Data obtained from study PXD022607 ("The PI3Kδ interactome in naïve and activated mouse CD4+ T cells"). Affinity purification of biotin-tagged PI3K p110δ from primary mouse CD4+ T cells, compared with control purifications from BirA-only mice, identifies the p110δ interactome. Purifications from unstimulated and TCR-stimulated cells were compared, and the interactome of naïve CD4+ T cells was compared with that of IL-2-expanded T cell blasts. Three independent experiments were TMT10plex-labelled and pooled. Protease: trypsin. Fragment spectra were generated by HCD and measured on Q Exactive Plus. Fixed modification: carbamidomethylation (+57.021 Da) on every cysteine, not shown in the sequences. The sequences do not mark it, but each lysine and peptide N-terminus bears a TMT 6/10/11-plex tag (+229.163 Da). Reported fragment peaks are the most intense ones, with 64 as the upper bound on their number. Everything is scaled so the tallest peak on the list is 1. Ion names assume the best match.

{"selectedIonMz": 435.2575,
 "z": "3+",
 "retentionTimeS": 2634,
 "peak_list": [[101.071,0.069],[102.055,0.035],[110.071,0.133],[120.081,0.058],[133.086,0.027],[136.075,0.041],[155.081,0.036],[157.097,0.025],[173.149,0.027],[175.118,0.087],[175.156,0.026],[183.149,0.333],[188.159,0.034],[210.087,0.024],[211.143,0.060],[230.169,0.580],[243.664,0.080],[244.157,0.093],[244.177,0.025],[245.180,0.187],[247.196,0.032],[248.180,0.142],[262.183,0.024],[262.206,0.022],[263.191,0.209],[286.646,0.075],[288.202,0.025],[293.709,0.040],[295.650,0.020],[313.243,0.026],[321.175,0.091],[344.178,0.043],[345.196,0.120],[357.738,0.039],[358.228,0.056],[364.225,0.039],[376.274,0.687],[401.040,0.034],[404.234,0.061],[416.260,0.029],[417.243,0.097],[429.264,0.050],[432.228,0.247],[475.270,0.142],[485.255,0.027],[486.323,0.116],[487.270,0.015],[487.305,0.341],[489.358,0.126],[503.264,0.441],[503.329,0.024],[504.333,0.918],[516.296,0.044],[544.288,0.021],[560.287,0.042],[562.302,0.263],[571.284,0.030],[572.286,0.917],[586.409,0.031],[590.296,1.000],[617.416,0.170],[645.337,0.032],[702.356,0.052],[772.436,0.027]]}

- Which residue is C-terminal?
  Lysine, written K.

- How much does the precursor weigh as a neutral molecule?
  (m/z − 1.00728) × 3 = 1302.751 Da.

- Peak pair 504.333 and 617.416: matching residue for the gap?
  A gap of 113.083 fits leucine or isoleucine (L/I), residue mass 113.084.

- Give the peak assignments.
  376.274 [y1 +K], 504.333 [y2 +Q], 617.416 [y3 +I], 357.738 [y4²⁺ +P], 345.196 [b1 +D], 432.228 [b2 +S], 503.264 [b3 +A], 590.296 [b4 +S], 486.323 [y2-H2O], 487.305 [y2-NH3], 244.157 [y2-NH3²⁺], 485.255 [b3-H2O], 572.286 [b4-H2O], 404.234 [a2], 475.270 [a3], 562.302 [a4], 183.149 [int. PI-CO], 211.143 [int. PI], 101.071 [immonium Q], 230.169 [tag ion]

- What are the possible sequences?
  DSASPIQK (almost certain, 99%)